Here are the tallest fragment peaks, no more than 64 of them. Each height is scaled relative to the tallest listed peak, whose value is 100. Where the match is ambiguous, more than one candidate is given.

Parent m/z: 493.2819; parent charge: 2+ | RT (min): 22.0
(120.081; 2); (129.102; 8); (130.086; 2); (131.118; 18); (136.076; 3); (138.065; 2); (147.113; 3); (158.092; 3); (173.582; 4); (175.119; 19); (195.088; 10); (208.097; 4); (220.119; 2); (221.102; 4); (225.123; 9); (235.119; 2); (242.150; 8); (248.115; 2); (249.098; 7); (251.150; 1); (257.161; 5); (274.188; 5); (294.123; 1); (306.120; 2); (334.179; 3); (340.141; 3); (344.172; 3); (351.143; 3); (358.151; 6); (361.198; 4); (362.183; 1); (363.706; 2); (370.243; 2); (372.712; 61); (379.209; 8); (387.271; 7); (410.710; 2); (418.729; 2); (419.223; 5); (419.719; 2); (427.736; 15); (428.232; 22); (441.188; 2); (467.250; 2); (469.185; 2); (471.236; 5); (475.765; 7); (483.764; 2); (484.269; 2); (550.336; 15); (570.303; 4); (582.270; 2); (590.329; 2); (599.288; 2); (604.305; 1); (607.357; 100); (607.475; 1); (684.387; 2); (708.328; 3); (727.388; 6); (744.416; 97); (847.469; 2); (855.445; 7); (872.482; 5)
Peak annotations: y5 (607.357), y6 (744.416), y6²⁺ (372.712), y7-NH3²⁺ (428.232), y1 (175.119), y4 (550.336), internal HG (195.088), b2-NH3 (225.123), b3 (379.209), b2 (242.150), y7-NH3 (855.445), y3 (387.271), y6-NH3 (727.388), internal HGY (358.151), y7 (872.482), internal HGYI (471.236), y2-NH3 (257.161), y2 (274.188), b3-H2O (361.198), internal GYI (334.179), y1-NH3 (158.092), immonium Y (136.076), y5-NH3 (590.329), b5-NH3 (582.270), b5 (599.288), y3-NH3 (370.243), b3-NH3 (362.183)
Candidates, best first:
1. LQHGYIVR 0.99
Modifications: none
Elemental formula: C45H72N14O11
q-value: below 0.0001
Protein: Predicted gene 12888 (Gm12888, Q3UW77)
Protein's organism: Mus musculus
Measured neutral mass: 984.549 Da

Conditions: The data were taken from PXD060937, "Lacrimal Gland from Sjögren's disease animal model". The sample was taken from Mus musculus. Sample details: material: lacrimal gland; strain: BALB/c; health: healthy control; time: 38 weeks of age; extract: urea lysate, S-Trap tryptic digest. Digestion enzyme: trypsin. Fragmentation: HCD; instrument: Orbitrap Fusion ETD.